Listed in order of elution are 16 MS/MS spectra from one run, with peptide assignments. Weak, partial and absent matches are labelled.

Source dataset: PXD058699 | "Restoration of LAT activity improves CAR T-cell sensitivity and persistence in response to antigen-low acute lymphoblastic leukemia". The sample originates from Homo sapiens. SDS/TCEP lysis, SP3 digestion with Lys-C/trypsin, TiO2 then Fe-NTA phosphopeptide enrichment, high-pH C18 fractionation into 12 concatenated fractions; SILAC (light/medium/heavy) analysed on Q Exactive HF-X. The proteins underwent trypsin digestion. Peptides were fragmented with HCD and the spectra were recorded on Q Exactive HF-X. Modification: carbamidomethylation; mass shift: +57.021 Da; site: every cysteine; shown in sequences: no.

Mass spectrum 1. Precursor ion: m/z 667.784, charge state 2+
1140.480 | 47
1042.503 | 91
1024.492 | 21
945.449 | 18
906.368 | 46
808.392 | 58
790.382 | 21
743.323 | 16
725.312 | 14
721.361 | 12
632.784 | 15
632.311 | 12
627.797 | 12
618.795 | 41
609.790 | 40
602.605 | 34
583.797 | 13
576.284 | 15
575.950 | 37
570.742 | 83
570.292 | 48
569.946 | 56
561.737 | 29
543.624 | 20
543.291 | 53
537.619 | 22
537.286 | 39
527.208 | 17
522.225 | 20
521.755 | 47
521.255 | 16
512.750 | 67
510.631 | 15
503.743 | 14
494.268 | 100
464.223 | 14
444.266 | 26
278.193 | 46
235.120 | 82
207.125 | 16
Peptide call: GHPHSASS(+79.97)PSER(+6.02)
Probability correct: 0.75
Lower-ranked matches: GHPHSAS(+79.97)SPSER(+6.02), probability 0.15; another sequence or form, probability 0.10
Source protein: Condensin complex subunit 2 (NCAPH, Q15003)
Protein's organism: Homo sapiens
Fragment matches (best match): 207.125 internal-HP-CO; 235.120 internal-HP; 494.268 y4; 521.755 y10-H3PO4^2; 561.737 y10-H2O^2; 570.742 y10^2; 618.795 prec-H3PO4^2; 721.361 y7-H3PO4; 743.323 b8-H3PO4; 808.392 y8-H3PO4; 906.368 y8; 945.449 y9-H3PO4; 1042.503 y10-H3PO4; 1140.480 y10

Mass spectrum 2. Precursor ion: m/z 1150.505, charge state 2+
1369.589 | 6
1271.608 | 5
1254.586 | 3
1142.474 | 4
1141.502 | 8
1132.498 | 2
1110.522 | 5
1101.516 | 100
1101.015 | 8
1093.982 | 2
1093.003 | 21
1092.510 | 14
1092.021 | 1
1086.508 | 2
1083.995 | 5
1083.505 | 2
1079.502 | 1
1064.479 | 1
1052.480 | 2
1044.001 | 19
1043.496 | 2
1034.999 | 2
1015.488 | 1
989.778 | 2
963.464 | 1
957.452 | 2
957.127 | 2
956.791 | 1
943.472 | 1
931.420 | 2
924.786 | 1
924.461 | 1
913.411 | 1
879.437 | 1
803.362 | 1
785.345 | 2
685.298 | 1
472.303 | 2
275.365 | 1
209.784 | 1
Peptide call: DGSGGASGTLQPSSGGGSSNS(+79.97)R(+6.02)ER(+6.02)
Probability correct: 0.25
Lower-ranked matches: DGSGGASGTLQPSSGGGSS(+79.97)NSR(+6.02)ER(+6.02), probability 0.20; DGSGGASGTLQPSSGGGS(+79.97)SNSR(+6.02)ER(+6.02), probability 0.20; DGSGGASGTLQPS(+79.97)SGGGSSNSR(+6.02)ER(+6.02), probability 0.15; another sequence or form, probability 0.20
Fragment matches (best match): 472.303 y3; 685.298 y13^2; 785.345 b10-H2O; 803.362 b10; 879.437 y18-H3PO4^2; 913.411 b11-H2O; 931.420 b11; 943.472 y9-H3PO4; 1015.488 y22-H3PO4^2; 1044.001 y23-H3PO4^2; 1064.479 y22^2; 1083.995 y23-H2O^2; 1093.003 y23^2; 1101.516 prec-H3PO4^2; 1141.502 prec-H2O^2; 1271.608 y13-H3PO4; 1369.589 y13

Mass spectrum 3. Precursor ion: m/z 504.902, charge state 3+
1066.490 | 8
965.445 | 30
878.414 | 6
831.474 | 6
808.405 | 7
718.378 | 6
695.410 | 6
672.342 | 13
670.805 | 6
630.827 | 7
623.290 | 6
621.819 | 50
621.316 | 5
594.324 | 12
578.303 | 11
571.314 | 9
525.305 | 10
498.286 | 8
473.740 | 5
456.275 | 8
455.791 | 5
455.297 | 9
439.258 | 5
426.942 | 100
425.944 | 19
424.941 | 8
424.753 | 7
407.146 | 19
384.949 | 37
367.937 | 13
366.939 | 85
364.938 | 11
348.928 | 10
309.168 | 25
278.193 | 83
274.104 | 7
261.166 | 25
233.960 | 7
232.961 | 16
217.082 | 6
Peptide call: ATSCFPR(+6.02)PMT(+79.97)PR(+6.02)
Probability correct: 0.99
Explained intensity: 29%
Cleavages seen: 3 of 11
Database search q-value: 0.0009
Source protein: Nuclear mitotic apparatus protein 1 (NUMA1, Q14980)
Protein's organism: Homo sapiens
Fragment matches: 261.166 y2-NH3; 278.193 y2; 424.753 y7-H3PO4^2; 473.740 y7^2; 498.286 y8-H3PO4^2; 578.303 y9-H3PO4^2; 621.819 y10-H3PO4^2; 670.805 y10^2; 672.342 y11-H3PO4^2

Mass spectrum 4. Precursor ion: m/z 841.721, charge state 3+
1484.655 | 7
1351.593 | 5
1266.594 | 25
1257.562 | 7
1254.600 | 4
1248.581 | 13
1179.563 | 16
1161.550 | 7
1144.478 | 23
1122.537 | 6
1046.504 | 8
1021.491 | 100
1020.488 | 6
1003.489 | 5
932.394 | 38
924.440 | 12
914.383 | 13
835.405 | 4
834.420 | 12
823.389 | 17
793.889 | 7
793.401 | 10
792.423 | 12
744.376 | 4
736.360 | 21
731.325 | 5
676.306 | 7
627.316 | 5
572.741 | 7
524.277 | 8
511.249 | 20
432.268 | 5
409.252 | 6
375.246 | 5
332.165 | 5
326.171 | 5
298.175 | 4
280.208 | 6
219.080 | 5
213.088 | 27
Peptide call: SR(+6.02)S(+79.97)LSNSNPDISGTPTSPDDEVR(+6.02)
Probability correct: 0.65
Lower-ranked matches: SR(+6.02)SLS(+79.97)NSNPDISGTPTSPDDEVR(+6.02), probability 0.20; S(+79.97)R(+6.02)SLSNSNPDISGTPTSPDDEVR(+6.02), probability 0.10
Source protein: Dedicator of cytokinesis protein 7 (DOCK7, Q96N67)
Protein's organism: Homo sapiens
Fragment matches (best match): 213.088 internal-PD; 280.208 y2; 326.171 internal-PDI; 409.252 y3; 432.268 b4-H3PO4; 511.249 y9^2; 524.277 y4; 572.741 b10^2; 731.325 b6; 736.360 y6; 823.389 y7; 834.420 b8-H3PO4; 914.383 b8-H2O; 924.440 y8; 932.394 b8; 1003.489 y9-H2O; 1021.491 y9; 1046.504 b10-H3PO4; 1122.537 y10; 1144.478 b10; 1161.550 y11-H2O; 1179.563 y11; 1248.581 y12-H2O; 1257.562 b11; 1266.594 y12; 1484.655 b14-H2O

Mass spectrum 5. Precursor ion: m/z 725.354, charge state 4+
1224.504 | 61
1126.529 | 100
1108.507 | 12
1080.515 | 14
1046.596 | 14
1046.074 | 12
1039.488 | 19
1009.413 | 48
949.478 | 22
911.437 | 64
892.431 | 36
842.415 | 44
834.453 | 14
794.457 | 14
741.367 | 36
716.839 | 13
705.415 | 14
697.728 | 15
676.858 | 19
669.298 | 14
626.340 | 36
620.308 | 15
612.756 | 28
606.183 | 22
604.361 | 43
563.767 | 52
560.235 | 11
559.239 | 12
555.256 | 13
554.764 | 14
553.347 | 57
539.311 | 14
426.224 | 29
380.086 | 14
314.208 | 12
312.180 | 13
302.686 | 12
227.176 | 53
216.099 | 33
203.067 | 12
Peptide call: DSPDS(+79.97)PEPPNK(+4.03)K(+4.03)PLVEMDETPQVEK(+4.03)
Probability correct: 0.75
Lower-ranked matches: DS(+79.97)PDSPEPPNK(+4.03)K(+4.03)PLVEMDETPQVEK(+4.03), probability 0.10
Source protein: Integrator complex subunit 13 (INTS13, Q9NVM9)
Protein's organism: Homo sapiens
Fragment matches (best match): 203.067 b2; 302.686 y5^2; 604.361 y5; 697.728 y18^3; 705.415 y6; 834.453 y7; 949.478 y8; 1046.074 y18^2; 1080.515 y9

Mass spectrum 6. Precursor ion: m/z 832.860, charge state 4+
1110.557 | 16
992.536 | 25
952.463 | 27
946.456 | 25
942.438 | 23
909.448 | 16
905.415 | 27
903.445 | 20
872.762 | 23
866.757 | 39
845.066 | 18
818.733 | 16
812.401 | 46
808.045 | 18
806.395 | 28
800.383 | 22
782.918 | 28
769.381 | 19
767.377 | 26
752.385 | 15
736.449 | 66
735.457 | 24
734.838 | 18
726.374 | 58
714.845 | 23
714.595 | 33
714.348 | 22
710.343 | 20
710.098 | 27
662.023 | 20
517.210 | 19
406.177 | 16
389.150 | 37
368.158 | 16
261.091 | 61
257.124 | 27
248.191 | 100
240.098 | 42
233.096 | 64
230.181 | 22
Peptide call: MEQQYES(+79.97)S(+79.97)SDGTEK(+4.03)LPER(+6.02)EEICHFPK(+4.03)
Probability correct: 0.30
Lower-ranked matches: MEQQYES(+79.97)SS(+79.97)DGTEK(+4.03)LPER(+6.02)EEICHFPK(+4.03), probability 0.20; MEQQYESS(+79.97)S(+79.97)DGTEK(+4.03)LPER(+6.02)EEICHFPK(+4.03), probability 0.20; another sequence or form, probability 0.30
Fragment matches (best match): 230.181 y2-H2O; 233.096 a2; 248.191 y2; 261.091 b2; 389.150 b3; 517.210 b4; 662.023 y16^3; 726.374 y11^2; 782.918 y12^2; 992.536 y16^2

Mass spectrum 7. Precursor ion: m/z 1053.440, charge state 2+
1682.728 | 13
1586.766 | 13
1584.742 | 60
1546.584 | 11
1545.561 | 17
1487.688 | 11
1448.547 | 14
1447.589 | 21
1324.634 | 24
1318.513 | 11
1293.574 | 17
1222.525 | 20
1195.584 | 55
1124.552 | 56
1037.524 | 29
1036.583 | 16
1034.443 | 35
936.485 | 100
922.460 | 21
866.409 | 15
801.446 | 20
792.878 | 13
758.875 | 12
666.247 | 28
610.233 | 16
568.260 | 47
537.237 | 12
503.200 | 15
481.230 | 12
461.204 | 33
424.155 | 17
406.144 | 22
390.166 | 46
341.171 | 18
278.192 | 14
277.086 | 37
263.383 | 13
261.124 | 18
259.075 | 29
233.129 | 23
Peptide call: EM(+15.99)FPYEASTPTGISAS(+79.97)CR(+6.02)
Probability correct: 0.95
Explained intensity: 80%
Cleavages seen: 8 of 17
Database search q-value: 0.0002
Source protein: Lamina-associated polypeptide 2, isoforms beta/gamma (TMPO, P42167)
Protein's organism: Homo sapiens
Fragment matches: 233.129 internal-PY-CO; 259.075 b2-H2O; 261.124 internal-PY; 277.086 b2; 341.171 y2; 390.166 internal-PYE; 406.144 b3-H2O; 424.155 b3; 461.204 internal-PYEA; 481.230 y4-H3PO4; 503.200 b4-H2O; 537.237 internal-FPYE; 568.260 y10^2; 666.247 y5; 792.878 y15-H3PO4^2; 866.409 y16-H3PO4^2; 936.485 y9-H3PO4; 1034.443 y9; 1037.524 y10-H3PO4; 1124.552 y11-H3PO4; 1195.584 y12-H3PO4; 1222.525 y11; 1293.574 y12; 1324.634 y13-H3PO4; 1487.688 y14-H3PO4; 1584.742 y15-H3PO4; 1682.728 y15

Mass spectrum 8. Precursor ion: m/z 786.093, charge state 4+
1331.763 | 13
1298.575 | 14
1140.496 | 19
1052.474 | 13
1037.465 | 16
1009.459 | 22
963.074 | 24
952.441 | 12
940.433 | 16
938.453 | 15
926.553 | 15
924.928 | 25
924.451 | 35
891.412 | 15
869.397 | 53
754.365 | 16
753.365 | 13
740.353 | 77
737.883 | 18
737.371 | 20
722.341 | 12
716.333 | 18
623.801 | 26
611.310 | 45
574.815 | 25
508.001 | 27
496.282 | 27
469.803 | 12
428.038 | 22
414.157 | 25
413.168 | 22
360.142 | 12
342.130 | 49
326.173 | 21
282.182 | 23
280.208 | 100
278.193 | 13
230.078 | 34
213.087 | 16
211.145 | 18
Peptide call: AGQDM(+15.99)GLEHGFEK(+4.03)PLDSAMS(+79.97)AEEDTDVR(+6.02)
Probability correct: 0.90
Explained intensity: 45%
Cleavages seen: 7 of 27
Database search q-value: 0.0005
Source protein: M-phase phosphoprotein 8 (MPHOSPH8, Q99549)
Protein's organism: Homo sapiens
Fragment matches: 211.145 internal-PL; 280.208 y2; 326.173 internal-PLD; 496.282 y4; 611.310 y5; 722.341 y6-H2O; 740.353 y6; 869.397 y7; 940.433 y8; 952.441 b18^2; 1009.459 y9-H3PO4; 1052.474 b20-H3PO4^2; 1140.496 y10-H3PO4; 1298.575 y12-H3PO4

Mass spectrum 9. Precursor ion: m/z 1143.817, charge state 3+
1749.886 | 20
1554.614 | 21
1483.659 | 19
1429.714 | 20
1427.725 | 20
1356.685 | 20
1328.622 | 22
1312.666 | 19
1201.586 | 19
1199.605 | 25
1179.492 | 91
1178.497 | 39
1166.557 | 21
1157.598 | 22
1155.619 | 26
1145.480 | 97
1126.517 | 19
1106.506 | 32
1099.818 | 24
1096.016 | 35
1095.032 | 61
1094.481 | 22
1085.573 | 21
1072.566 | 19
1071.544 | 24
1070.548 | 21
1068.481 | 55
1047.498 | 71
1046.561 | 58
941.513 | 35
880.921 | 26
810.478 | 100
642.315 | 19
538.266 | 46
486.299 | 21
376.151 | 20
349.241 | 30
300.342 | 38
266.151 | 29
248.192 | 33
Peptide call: QPDAK(+4.03)DGDSYDPYDFS(+79.97)DTEEEMPQVHTPK(+4.03)
Probability correct: 0.85
Lower-ranked matches: QPDAK(+4.03)DGDSYDPYDFSDT(+79.97)EEEMPQVHTPK(+4.03), probability 0.05
Explained intensity: 44%
Cleavages seen: 9 of 28
Source protein: DNA replication licensing factor MCM3 (MCM3, P25205)
Protein's organism: Homo sapiens
Fragment matches (best match): 248.192 y2; 349.241 y3; 376.151 internal-YDP; 486.299 y4; 642.315 b6-NH3; 810.478 y7; 880.921 y15-H3PO4^2; 941.513 y8; 1068.481 y18-H3PO4^2; 1070.548 y9; 1071.544 y9 M+1; 1178.497 b11-H2O; 1179.492 b11-NH3; 1199.605 y10; 1328.622 y11; 1429.714 y12; 1554.614 b14-NH3

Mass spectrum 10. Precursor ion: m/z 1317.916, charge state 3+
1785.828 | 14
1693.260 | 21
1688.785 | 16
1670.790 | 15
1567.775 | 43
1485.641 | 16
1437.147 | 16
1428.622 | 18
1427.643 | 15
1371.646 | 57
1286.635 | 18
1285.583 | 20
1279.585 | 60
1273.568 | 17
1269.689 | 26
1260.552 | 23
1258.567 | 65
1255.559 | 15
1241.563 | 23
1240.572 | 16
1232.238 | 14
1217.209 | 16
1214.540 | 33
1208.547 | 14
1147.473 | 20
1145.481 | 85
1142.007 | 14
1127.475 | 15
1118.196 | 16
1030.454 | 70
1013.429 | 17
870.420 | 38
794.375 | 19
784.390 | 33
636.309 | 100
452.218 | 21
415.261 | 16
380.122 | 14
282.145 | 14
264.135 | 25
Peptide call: STPTT(+79.97)PQGK(+4.03)PETTFLDQGCSS(+79.97)PVLIDCPHPNCNK(+4.03)
Probability correct: 0.45
Lower-ranked matches: ST(+79.97)PTTPQGK(+4.03)PETTFLDQGCSS(+79.97)PVLIDCPHPNCNK(+4.03), probability 0.20; STPT(+79.97)TPQGK(+4.03)PETTFLDQGCSS(+79.97)PVLIDCPHPNCNK(+4.03), probability 0.10; S(+79.97)TPTTPQGK(+4.03)PETTFLDQGCSS(+79.97)PVLIDCPHPNCNK(+4.03), probability 0.05; another sequence or form, probability 0.20
Fragment matches (best match): 380.122 internal-PTT(+79.97); 415.261 internal-PQGK(+4.03); 636.309 y5; 784.390 y13^2; 870.420 y7; 1013.429 y8-NH3; 1030.454 y8; 1127.475 y9-H2O; 1145.481 y9; 1208.547 b11; 1258.567 y10; 1371.646 y11; 1428.622 y24-NH3^2; 1485.641 y25^2; 1567.775 y13; 1670.790 b15; 1785.828 b16

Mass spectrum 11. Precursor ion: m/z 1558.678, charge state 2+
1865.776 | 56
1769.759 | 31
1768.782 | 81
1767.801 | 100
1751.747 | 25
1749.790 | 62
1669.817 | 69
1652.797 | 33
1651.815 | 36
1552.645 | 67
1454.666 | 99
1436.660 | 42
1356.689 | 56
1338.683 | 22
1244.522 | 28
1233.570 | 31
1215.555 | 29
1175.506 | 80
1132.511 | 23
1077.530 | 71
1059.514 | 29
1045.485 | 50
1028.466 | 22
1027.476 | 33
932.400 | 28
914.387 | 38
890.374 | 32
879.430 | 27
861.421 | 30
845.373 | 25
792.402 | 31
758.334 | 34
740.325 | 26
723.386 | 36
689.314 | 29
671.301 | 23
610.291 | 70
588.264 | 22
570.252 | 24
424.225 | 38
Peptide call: NSVDTATSSSLSTPSEPLS(+79.97)PTSS(+79.97)LGEER(+6.02)N
Probability correct: 0.85
Lower-ranked matches: another sequence or form, probability 0.15
Explained intensity: 59%
Cleavages seen: 8 of 28
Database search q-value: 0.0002
Source protein: Glycogen [starch] synthase, muscle (GYS1, P13807)
Protein's organism: Homo sapiens
Fragment matches: 424.225 y3; 570.252 b6-H2O; 588.264 b6; 610.291 y5; 671.301 b7-H2O; 689.314 b7; 758.334 b8-H2O; 792.402 y7-H3PO4; 845.373 b9-H2O; 879.430 y8-H3PO4; 890.374 y7; 932.400 b10-H2O; 1045.485 b11-H2O; 1077.530 y10-H3PO4; 1132.511 b12-H2O; 1175.506 y10; 1233.570 b13-H2O; 1244.522 y11-H3PO4; 1454.666 y13-H3PO4; 1552.645 y13; 1767.801 y16-H3PO4; 1865.776 y16

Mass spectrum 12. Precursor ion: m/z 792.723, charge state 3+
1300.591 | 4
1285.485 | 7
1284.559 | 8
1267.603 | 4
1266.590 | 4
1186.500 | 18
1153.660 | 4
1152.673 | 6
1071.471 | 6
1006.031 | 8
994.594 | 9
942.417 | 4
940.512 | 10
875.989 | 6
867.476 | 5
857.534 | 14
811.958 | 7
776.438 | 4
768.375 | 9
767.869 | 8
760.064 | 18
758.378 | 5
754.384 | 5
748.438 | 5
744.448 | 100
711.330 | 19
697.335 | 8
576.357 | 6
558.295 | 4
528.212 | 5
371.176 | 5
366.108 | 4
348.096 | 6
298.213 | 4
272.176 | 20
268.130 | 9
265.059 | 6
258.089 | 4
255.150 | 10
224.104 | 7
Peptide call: S(+79.97)PTMEQAVQTASAHLPAPAAVGR(+6.02)
Probability correct: 0.95
Explained intensity: 64%
Cleavages seen: 10 of 22
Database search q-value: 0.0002
Source protein: Protein LSM14 homolog A (LSM14A, Q8ND56)
Protein's organism: Homo sapiens
Fragment matches: 265.059 b2; 268.130 b3-H3PO4; 348.096 b3-H2O; 366.108 b3; 528.212 b5-H3PO4; 576.357 y6; 711.330 b14-H3PO4^2; 744.448 y8; 760.064 prec-H3PO4^3; 767.869 b15-H3PO4^2; 768.375 b15-H3PO4^2 M+1; 776.438 y16^2; 811.958 y17^2; 857.534 y9; 867.476 y18-NH3^2; 875.989 y18^2; 940.512 y19^2; 994.594 y10; 1006.031 y20^2

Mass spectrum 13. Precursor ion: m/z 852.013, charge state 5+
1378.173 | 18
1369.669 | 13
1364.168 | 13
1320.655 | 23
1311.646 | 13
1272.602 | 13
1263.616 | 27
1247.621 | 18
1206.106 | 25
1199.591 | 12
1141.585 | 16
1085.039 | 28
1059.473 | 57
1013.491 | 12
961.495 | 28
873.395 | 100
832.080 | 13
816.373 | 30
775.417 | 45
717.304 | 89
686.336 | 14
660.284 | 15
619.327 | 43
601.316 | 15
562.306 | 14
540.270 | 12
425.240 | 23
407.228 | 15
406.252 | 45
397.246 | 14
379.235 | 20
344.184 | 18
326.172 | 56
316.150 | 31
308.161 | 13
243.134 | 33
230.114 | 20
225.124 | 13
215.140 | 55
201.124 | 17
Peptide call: ELTVDPTAAGDVR(+6.02)PIMHHPPNQIDDLETQWGVGSS(+79.97)PQR(+6.02)
Probability correct: 0.50
Lower-ranked matches: ELTVDPTAAGDVR(+6.02)PIMHHPPNQIDDLETQWGVGS(+79.97)SPQR(+6.02), probability 0.10; another sequence or form, probability 0.40
Fragment matches (best match): 201.124 internal-TV; 215.140 a2; 225.124 b2-H2O; 230.114 internal-TQ; 243.134 b2; 316.150 internal-TVD; 326.172 b3-H2O; 344.184 b3; 406.252 y3; 425.240 b4-H2O; 540.270 b5-H2O; 562.306 y5-H3PO4; 619.327 y6-H3PO4; 660.284 y5; 717.304 y6; 775.417 y8-H3PO4; 816.373 y7; 873.395 y8; 961.495 y9-H3PO4; 1059.473 y9; 1199.591 b33^3

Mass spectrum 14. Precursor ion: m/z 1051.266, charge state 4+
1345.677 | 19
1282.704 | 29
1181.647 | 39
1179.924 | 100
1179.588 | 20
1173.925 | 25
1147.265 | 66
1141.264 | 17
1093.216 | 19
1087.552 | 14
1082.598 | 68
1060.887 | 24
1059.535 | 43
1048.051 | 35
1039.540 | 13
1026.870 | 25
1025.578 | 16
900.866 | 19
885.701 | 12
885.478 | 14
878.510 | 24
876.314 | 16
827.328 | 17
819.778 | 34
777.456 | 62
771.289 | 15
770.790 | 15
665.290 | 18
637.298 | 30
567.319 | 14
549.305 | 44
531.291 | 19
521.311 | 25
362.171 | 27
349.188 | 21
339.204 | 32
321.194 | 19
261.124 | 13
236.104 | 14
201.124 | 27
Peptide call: TVSS(+79.97)PIPYTPS(+79.97)PSSSR(+6.02)PISPGLSYASHTVGFTPPTSLTR(+6.02)
Probability correct: 0.45
Lower-ranked matches: TVS(+79.97)SPIPYTPS(+79.97)PSSSR(+6.02)PISPGLSYASHTVGFTPPTSLTR(+6.02), probability 0.10; TVS(+79.97)SPIPYTPSPSSSR(+6.02)PIS(+79.97)PGLSYASHTVGFTPPTSLTR(+6.02), probability 0.10; TVS(+79.97)SPIPYT(+79.97)PSPSSSR(+6.02)PISPGLSYASHTVGFTPPTSLTR(+6.02), probability 0.05; another sequence or form, probability 0.30
Fragment matches (best match): 201.124 b2; 261.124 internal-PY; 362.171 internal-PYT; 567.319 b6-H3PO4; 637.298 a6; 665.290 b6; 777.456 y7; 878.510 y8; 1025.578 y9; 1039.540 y20-NH3^2; 1048.051 y20^2; 1059.535 y30^3; 1082.598 y10; 1093.216 y31^3; 1179.924 y33^3; 1282.704 y12

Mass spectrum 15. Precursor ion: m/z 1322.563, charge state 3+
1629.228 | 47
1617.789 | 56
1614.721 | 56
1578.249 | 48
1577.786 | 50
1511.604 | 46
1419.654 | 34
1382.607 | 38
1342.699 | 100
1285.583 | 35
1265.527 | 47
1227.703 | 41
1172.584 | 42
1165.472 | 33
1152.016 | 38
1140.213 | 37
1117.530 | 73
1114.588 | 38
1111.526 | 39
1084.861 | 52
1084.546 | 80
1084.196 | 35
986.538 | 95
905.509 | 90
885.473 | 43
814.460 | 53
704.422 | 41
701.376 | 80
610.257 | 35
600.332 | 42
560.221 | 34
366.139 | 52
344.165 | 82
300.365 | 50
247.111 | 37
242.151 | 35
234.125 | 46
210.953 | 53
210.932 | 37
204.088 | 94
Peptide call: K(+4.03)GELM(+15.99)ENDQDAMEYS(+79.97)S(+79.97)EEEEVDLQTALTGYQTK(+4.03)
Probability correct: 0.60
Lower-ranked matches: K(+4.03)GELMENDQDAM(+15.99)EY(+79.97)S(+79.97)SEEEEVDLQTALTGYQTK(+4.03), probability 0.10; K(+4.03)GELM(+15.99)ENDQDAMEY(+79.97)SS(+79.97)EEEEVDLQTALTGYQTK(+4.03), probability 0.10; K(+4.03)GELM(+15.99)ENDQDAMEY(+79.97)S(+79.97)SEEEEVDLQTALTGYQTK(+4.03), probability 0.10
Source protein: Probable ATP-dependent RNA helicase DDX46 (DDX46, Q7L014)
Protein's organism: Homo sapiens
Fragment matches (best match): 600.332 y5; 701.376 y6; 814.460 y7; 986.538 y9; 1114.588 y10; 1227.703 y11; 1342.699 y12; 1382.607 b12; 1511.604 b13

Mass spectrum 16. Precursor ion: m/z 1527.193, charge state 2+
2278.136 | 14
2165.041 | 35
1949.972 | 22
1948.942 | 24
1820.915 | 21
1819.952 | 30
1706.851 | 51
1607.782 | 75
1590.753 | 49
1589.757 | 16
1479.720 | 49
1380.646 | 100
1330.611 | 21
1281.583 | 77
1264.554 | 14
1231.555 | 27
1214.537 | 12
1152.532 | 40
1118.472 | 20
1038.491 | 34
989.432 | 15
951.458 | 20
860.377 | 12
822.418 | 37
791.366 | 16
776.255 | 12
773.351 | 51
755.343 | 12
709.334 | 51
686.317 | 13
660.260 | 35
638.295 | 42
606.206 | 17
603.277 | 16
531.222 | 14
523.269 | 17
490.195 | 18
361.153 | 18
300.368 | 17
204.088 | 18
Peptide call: STS(+79.97)YQELSEELVQVVENSELADEQDK(+4.03)
Probability correct: 0.60
Lower-ranked matches: S(+79.97)TSYQELSEELVQVVENSELADEQDK(+4.03), probability 0.20; ST(+79.97)SYQELSEELVQVVENSELADEQDK(+4.03), probability 0.20
Source protein: Proton-activated chloride channel (PACC1, Q9H813)
Protein's organism: Homo sapiens
Fragment matches (best match): 523.269 y4; 638.295 y5; 709.334 y6; 776.255 b6; 791.366 b7-H3PO4; 822.418 y7; 951.458 y8; 1038.491 y9; 1152.532 y10; 1264.554 y11-NH3; 1281.583 y11; 1380.646 y12; 1479.720 y13; 1589.757 y14-H2O; 1590.753 y14-NH3; 1607.782 y14; 1706.851 y15; 1819.952 y16; 2165.041 y19; 2278.136 y20